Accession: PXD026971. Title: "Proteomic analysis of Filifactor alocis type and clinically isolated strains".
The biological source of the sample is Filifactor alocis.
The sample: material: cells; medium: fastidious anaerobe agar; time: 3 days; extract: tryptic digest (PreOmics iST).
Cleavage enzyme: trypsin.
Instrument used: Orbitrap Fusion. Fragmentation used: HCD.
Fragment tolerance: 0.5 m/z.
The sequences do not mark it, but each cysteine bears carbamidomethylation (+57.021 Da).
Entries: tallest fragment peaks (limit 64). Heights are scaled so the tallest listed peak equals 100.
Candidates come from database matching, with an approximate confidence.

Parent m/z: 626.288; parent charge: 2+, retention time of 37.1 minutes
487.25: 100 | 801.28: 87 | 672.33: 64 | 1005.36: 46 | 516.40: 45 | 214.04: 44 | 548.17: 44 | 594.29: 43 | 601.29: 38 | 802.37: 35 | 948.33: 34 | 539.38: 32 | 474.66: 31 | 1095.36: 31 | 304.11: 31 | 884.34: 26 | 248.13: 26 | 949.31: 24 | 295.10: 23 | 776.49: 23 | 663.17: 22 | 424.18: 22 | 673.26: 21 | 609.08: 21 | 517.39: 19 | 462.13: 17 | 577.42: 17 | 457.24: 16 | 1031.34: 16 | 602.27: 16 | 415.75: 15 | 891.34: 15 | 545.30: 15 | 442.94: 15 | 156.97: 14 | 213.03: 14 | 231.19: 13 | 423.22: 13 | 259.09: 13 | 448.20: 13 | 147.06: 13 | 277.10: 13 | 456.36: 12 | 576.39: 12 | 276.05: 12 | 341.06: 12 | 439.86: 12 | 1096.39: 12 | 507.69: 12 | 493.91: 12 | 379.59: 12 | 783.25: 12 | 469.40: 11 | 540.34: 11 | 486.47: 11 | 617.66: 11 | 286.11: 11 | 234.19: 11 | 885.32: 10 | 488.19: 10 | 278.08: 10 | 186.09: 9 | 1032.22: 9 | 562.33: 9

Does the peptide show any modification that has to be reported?
Yes, specifically oxidation on M4.

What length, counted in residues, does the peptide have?
Residue count: 11.

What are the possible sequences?
GVFM(+15.99)EANPNEK - 0.99

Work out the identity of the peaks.
487.25 y4; 801.28 y7; 672.33 y6; 548.17 y9++; 601.29 y5; 802.37 y7 isotope; 948.33 y8; 474.66 y8++; 1095.36 y9; 304.11 b3; 949.31 y8 isotope; 673.26 y6 isotope; 602.27 y5 isotope; 156.97 b2; 423.22 a4; 259.09 y2-NH3; 147.06 y1; 276.05 y2 or a3; 1096.39 y9 isotope; 286.11 b3-H2O; 488.19 y4 isotope